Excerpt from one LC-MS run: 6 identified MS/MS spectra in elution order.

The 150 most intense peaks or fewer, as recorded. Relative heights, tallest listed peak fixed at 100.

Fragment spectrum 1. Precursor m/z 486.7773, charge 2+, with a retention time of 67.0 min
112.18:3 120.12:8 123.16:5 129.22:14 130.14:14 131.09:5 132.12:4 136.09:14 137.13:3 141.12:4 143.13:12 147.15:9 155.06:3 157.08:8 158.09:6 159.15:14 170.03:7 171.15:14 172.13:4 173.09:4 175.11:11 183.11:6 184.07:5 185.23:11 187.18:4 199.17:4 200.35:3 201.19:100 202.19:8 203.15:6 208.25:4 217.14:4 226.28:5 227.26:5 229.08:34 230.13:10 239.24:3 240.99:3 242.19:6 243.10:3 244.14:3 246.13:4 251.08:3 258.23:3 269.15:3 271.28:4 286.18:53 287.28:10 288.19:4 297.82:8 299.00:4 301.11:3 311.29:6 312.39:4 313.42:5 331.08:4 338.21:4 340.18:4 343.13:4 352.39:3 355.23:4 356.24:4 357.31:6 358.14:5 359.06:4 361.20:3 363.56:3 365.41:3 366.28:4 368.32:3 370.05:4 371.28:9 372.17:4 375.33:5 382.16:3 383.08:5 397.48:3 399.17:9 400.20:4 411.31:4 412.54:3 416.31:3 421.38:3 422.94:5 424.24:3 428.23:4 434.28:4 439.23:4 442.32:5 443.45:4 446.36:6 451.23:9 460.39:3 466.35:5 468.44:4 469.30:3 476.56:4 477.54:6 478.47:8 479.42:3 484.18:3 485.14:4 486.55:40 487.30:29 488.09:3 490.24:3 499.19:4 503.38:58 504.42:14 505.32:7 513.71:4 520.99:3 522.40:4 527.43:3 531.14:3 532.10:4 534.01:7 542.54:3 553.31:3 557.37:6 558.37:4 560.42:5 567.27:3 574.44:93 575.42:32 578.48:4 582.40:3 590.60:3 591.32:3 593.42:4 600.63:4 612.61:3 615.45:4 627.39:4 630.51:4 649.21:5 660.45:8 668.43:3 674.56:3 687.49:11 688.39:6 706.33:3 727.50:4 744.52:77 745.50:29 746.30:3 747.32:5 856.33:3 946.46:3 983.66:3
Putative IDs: {"DLGLAGASLR": "99%"}
Elemental formula: C41H73N13O14 | Backbone bonds with an ion: 7 of 9 | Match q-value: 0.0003
Peaks accounted for: 201.19 [a2]; 574.44 [y6]; 744.52 [y8]; 503.38 [y5]; 286.18 [b3]; 229.08 [b2]; 575.42 [y6 iso1]; 745.50 [y8 iso1]; 504.42 [y5 iso1]; 175.11 [y1]; 687.49 [y7]; 371.28 [a4]; 399.17 [b4]; 446.36 [y4]; 357.31 [y3-H2O]; 688.39 [y7 iso1]; 375.33 [y3]; 258.23 [a3]; 527.43 [b6]

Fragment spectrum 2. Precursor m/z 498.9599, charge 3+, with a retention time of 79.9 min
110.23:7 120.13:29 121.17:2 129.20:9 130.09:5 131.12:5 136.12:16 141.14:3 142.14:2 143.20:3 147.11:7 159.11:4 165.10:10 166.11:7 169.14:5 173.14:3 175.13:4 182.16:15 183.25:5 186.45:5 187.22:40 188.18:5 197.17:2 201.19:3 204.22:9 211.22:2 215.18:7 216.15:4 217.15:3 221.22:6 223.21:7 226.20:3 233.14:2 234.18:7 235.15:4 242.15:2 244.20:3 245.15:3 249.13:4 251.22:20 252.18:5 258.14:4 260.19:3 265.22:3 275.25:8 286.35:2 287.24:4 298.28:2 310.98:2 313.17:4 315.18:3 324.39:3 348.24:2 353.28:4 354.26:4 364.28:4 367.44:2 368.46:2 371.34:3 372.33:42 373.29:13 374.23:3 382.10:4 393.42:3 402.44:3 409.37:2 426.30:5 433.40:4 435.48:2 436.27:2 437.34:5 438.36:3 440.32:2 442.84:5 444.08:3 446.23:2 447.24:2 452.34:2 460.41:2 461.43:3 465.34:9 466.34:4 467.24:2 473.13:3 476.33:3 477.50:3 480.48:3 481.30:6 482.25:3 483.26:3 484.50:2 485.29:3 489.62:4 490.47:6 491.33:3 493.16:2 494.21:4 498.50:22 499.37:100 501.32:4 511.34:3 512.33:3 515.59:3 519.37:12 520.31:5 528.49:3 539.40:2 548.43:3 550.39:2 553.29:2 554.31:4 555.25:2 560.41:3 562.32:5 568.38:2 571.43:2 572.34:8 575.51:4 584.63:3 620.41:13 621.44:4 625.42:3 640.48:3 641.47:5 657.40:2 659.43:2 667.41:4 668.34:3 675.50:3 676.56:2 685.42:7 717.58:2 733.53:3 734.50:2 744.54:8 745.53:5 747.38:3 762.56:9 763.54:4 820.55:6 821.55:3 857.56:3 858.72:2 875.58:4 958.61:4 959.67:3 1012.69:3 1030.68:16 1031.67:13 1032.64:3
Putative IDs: {"TLLHPLSLTFPAGK": "99%"}
Elemental formula: C71H115N17O18 | Backbone bonds with an ion: 11 of 13 | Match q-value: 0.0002
Peaks accounted for: 372.33 [y4]; 187.22 [a2]; 120.13 [imm. F]; 1030.68 [y10]; 620.41 [y6]; 373.29 [y4 iso1]; 519.37 [y5]; 204.22 [y2]; 465.34 [b4]; 129.20 [y1-H2O]; 762.56 [b7]; 744.54 [b7-H2O]; 275.25 [y3]; 110.23 [imm. H]; 215.18 [b2]; 147.11 [y1]; 820.55 [y8]; 520.31 [y5 iso1]; 437.34 [a4]; 745.53 [b7-H2O iso1]; 958.61 [b9-H2O]; 621.44 [y6 iso1]; 763.54 [b7 iso1]; 501.32 [y5-H2O]; 875.58 [b8]; 959.67 [b9-H2O iso1]; 584.63 [y11 2+]; 821.55 [y8 iso1]; 857.56 [b8-H2O]; 733.53 [y7]; 675.50 [b6]; 197.17 [b2-H2O]; 858.72 [b8-H2O iso1]

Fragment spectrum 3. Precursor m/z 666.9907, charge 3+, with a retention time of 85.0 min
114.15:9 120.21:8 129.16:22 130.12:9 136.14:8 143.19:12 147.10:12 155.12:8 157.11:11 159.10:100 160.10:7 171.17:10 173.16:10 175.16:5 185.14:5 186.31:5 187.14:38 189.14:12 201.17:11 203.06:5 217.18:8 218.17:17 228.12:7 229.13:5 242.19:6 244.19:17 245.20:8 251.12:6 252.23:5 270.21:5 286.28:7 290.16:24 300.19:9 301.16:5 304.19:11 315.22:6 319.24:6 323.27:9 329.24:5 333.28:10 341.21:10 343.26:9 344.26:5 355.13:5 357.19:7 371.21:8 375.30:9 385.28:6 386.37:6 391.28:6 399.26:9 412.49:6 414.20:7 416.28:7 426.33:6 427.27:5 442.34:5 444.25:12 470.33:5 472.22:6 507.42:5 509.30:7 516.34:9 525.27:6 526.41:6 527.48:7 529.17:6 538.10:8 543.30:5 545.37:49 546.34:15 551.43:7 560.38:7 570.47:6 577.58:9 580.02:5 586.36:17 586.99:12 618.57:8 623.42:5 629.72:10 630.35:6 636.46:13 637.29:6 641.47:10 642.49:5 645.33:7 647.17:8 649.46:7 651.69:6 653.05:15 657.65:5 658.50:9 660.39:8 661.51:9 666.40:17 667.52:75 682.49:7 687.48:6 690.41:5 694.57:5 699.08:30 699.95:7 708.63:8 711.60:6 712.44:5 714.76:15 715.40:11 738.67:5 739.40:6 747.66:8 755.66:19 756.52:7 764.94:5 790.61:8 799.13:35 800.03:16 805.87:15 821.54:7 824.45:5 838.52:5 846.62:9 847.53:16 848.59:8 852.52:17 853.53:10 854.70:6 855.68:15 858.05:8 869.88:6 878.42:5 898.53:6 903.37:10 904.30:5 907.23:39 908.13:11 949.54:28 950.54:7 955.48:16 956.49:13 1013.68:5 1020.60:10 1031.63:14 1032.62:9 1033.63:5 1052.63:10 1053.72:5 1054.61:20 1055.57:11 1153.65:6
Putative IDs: {"SVCISINEVVCHGIPDDAK": "90%"}
Peaks accounted for: 159.10 [a2]; 545.37 [y5]; 907.23 [y17 2+]; 187.14 [b2]; 799.13 [y15 2+]; 699.08 [y13 2+]; 290.16 [b3]; 129.16 [y1-H2O]; 1054.61 [y10]; 755.66 [y14 2+]; 852.52 [y8]; 218.17 [y2]; 955.48 [y9]; 855.68 [y16 2+]; 546.34 [y5 iso1]; 147.10 [y1]; 1055.57 [y10 iso1]; 201.17 [y2-NH3]; 715.40 [y7]; 853.53 [y8 iso1]; 333.28 [y3]; 577.58 [y11 2+]; 658.50 [y6]; 472.22 [b5-H2O]; 1153.65 [y11]; 315.22 [y3-H2O]

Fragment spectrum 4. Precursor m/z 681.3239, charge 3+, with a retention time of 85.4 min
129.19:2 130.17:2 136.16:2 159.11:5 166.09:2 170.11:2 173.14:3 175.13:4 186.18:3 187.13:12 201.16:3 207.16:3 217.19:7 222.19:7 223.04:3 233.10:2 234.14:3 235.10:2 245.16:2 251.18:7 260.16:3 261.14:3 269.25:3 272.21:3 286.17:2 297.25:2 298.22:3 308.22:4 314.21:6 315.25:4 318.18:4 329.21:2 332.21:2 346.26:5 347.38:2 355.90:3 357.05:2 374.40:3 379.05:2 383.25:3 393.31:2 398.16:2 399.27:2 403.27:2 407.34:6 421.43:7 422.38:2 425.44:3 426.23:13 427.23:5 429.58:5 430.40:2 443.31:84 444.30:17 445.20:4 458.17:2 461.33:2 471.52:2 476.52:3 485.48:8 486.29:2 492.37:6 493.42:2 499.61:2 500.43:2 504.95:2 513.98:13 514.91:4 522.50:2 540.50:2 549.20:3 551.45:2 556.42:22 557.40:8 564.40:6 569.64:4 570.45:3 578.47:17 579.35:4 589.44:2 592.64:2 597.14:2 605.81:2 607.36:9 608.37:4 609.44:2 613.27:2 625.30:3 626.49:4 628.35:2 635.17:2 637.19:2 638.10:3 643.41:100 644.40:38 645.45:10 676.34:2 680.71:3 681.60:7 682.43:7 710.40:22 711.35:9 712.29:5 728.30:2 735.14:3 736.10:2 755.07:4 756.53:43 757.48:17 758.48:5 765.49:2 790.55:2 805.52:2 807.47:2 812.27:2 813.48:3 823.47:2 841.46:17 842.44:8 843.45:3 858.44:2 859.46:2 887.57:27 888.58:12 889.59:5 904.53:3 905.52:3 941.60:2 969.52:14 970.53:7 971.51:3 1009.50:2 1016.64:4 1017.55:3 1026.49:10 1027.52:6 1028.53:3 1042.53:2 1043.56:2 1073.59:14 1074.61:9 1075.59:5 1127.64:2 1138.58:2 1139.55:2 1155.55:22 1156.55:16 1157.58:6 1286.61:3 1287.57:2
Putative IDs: {"IHGLADCMQGEMISLPGNR": "90%"}
Peaks accounted for: 643.41 [y6]; 443.31 [y4]; 756.53 [y7]; 644.40 [y6 iso1]; 887.57 [y8]; 556.42 [y5]; 1155.55 [b11]; 710.40 [b7]; 444.30 [y4 iso1]; 757.48 [y7 iso1]; 841.46 [b8]; 578.47 [b11 2+]; 1156.55 [b11 iso1]; 1073.59 [y10]; 969.52 [b9]; 426.23 [y4-NH3]; 513.98 [b10 2+]; 888.58 [y8 iso1]; 1026.49 [b10]; 711.35 [b7 iso1]; 1074.61 [y10 iso1]; 607.36 [b6]; 842.44 [b8 iso1]; 557.40 [y5 iso1]; 970.53 [b9 iso1]; 251.18 [b2]; 492.37 [b5]; 1027.52 [b10 iso1]; 346.26 [y3]; 427.23 [y4-NH3 iso1]; 608.37 [b6 iso1]; 1016.64 [y9]; 175.13 [y1]; 308.22 [b3]; 1286.61 [b12]; 272.21 [y2-NH3]; 1017.55 [y9 iso1]; 1287.57 [b12 iso1]; 823.47 [b8-H2O]; 493.42 [b5 iso1]; 403.27 [b4-H2O]

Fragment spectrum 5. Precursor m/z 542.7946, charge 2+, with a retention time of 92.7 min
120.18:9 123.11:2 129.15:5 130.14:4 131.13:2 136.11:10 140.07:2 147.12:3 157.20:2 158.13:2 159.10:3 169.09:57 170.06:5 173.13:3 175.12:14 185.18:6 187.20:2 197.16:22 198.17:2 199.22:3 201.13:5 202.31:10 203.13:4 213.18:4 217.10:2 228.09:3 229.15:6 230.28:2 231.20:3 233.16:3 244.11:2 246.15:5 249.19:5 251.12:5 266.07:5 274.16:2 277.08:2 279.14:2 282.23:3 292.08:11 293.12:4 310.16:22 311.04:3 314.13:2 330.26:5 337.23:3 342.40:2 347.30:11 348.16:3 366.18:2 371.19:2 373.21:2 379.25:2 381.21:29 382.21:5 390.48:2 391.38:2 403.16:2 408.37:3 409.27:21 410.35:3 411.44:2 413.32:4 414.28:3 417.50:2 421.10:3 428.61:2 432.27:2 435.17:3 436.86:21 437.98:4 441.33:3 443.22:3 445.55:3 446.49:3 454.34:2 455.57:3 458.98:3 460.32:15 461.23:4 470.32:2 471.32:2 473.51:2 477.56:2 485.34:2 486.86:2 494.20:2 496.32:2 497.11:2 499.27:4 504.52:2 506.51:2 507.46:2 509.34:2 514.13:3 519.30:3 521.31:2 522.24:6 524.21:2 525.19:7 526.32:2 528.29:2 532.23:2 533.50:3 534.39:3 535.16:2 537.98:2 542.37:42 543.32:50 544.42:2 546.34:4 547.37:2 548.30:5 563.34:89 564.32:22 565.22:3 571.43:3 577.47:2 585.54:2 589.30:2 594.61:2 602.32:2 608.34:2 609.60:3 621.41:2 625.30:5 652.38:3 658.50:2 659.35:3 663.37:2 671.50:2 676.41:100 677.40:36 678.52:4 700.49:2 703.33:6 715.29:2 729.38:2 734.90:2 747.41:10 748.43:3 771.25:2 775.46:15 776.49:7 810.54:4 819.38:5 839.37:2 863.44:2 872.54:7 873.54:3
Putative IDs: {"[-17.0265]-QTPVICLTAR": "90%"}
Peaks accounted for: 676.41 [y6]; 563.34 [y5]; 677.40 [y6 iso1]; 381.21 [a4]; 564.32 [y5 iso1]; 310.16 [b3]; 436.86 [y8 2+]; 409.27 [b4]; 775.46 [y7]; 460.32 [y4]; 175.12 [y1]; 292.08 [b3-H2O]; 347.30 [y3]; 776.49 [y7 iso1]; 872.54 [y8]; 522.24 [b5]; 625.30 [b6]; 246.15 [y2]; 461.23 [y4 iso1]; 213.18 [b2]; 410.35 [b4 iso1]; 873.54 [y8 iso1]; 839.37 [b8]

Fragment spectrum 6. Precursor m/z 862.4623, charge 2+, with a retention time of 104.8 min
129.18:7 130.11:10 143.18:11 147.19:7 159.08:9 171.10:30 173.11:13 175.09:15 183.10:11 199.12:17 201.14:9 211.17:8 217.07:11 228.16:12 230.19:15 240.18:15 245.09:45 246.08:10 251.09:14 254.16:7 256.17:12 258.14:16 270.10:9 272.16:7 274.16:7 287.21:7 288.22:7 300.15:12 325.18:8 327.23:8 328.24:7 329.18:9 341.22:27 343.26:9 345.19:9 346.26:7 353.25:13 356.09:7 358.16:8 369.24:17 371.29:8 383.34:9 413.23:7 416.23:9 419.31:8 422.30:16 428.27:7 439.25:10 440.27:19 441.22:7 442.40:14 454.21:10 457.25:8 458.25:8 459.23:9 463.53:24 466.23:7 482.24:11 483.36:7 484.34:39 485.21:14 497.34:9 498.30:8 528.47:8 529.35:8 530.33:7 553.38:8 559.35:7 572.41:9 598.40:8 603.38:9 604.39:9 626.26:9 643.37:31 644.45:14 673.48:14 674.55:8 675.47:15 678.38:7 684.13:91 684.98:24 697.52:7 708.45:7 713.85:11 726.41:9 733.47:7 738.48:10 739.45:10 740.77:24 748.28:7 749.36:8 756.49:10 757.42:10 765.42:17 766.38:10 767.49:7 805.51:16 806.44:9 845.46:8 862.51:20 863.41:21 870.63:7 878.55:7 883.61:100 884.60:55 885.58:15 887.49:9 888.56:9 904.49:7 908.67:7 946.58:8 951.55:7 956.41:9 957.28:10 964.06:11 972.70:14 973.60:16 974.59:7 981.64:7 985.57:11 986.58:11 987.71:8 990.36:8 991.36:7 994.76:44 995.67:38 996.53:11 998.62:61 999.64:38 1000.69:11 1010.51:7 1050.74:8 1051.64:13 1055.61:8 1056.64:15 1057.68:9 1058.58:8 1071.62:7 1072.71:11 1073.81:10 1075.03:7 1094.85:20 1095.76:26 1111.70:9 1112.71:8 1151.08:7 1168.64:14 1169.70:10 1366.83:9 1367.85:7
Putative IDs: {"DELPTGIDPLTLNAVR": "99%"}
Elemental formula: C75H126N20O26 | Backbone bonds with an ion: 12 of 15 | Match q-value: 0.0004
Peaks accounted for: 883.61 [y8]; 684.13 [y13 2+]; 998.62 [y9]; 884.60 [y8 iso1]; 245.09 [b2]; 999.64 [y9 iso1]; 175.09 [y1]; 1168.64 [y11]; 673.48 [y6]; 442.40 [y8 2+ or y4-NH3]; 1051.64 [b10]; 256.17 [y2-H2O]; 217.07 [a2]; 1169.70 [y11 iso1]; 572.41 [y5]; 726.41 [b7]; 459.23 [y4]; 1111.70 [y10]; 1366.83 [y13]; 345.19 [y3]; 358.16 [b3]; 1112.71 [y10 iso1]; 674.55 [y6 iso1]; 327.23 [y3-H2O]; 708.45 [b7-H2O]; 274.16 [y2]; 981.64 [y9-NH3]; 1367.85 [y13 iso1]

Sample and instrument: Digestion: trypsin. Run on Orbitrap Fusion, fragmented with HCD. The fragment scans are low resolution (about ±0.5 m/z).